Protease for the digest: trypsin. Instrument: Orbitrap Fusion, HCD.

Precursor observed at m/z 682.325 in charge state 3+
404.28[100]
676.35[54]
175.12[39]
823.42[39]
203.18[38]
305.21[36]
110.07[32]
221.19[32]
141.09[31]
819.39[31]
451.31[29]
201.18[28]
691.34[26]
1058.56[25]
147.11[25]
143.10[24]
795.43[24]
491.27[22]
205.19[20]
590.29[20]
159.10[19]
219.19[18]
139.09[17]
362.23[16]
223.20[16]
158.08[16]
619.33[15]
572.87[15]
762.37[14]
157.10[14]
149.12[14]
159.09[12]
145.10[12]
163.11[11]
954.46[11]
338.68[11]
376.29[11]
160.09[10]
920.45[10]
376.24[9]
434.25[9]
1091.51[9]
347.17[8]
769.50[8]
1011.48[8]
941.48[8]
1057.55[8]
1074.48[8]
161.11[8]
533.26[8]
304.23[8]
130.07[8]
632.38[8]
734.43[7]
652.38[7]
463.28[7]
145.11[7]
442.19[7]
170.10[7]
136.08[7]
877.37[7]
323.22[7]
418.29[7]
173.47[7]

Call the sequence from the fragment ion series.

Given a precursor m/z of 682.325 and a charge of 3+, the neutral mass equals 2043.953 Da.

From a start of water plus a proton (19.018), the y ions read from the C-terminal end:
y1 175.12: +156.10 = R
y3 347.17: +172.05 = possibly D + G (order not shown)
y? 533.26: +186.09 = possibly W, or S + V (order not shown)
y? 590.29: +57.03 = G
y? 691.34: +101.05 = T
y? 762.37: +71.03 = A
y? 819.39: +57.02 = G
y? 920.45: +101.06 = T
y? 1091.51: +171.06 = possibly G + N (order not shown)
From the end of the y ladder to the whole peptide (MH+): 953.45 = an unread stretch

b ladder from the N-terminus, baseline proton = 1.007:
b1 362.23: +361.22 = G with the terminal +304.21
b2 491.27: +129.04 = E
b3 619.33: +128.06 = Q
b4 676.35: +57.02 = G
b5 823.42: +147.07 = F
b6 954.46: +131.04 = M
b7 1011.48: +57.02 = G

b 1011.48 plus y 920.45 differs from the neutral mass plus two protons by 114.04 = N

What the steps support is [iTRAQ8plex]-GEQGFMGNTGATG[186.09][172.05]R; they leave the rest open.

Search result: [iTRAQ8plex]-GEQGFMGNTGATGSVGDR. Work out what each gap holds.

186.09: SV, 186.100 by calculation
172.05: GD, 172.048 by calculation
Whole peptide: calculated 2043.959 Da, measured 2043.953.

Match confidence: 99%
What each peak is:
b4: 676.35
y1: 175.12
b5: 823.42
y9: 819.39
y7: 691.34
a5: 795.43
b2: 491.27
y6: 590.29
b1: 362.23
b3: 619.33
y8: 762.37
b6: 954.46
y10: 920.45
y12: 1091.51
y3: 347.17
b7: 1011.48
y12-NH3: 1074.48
y5: 533.26
a2: 463.28